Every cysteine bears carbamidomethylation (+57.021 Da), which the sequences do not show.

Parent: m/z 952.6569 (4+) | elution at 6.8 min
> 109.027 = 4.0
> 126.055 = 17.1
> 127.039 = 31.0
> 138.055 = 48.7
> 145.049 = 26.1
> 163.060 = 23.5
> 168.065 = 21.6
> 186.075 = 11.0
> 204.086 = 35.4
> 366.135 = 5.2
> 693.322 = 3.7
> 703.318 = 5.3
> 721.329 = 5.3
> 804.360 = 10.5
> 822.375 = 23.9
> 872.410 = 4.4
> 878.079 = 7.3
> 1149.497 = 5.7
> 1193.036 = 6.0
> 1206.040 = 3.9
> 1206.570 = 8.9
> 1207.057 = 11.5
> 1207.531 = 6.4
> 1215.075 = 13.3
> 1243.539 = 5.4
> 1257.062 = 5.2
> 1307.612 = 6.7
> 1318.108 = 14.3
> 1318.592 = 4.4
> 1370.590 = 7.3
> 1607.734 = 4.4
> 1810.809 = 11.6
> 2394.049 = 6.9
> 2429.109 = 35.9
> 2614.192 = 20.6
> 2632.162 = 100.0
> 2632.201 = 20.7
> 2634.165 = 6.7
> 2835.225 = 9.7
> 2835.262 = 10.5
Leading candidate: no peptide assigned
Observed mass: 3806.598 Da

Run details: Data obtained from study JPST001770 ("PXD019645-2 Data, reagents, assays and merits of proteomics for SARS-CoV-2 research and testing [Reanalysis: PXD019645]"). For digestion, trypsin was used. Spectra were acquired on Orbitrap Fusion Lumos.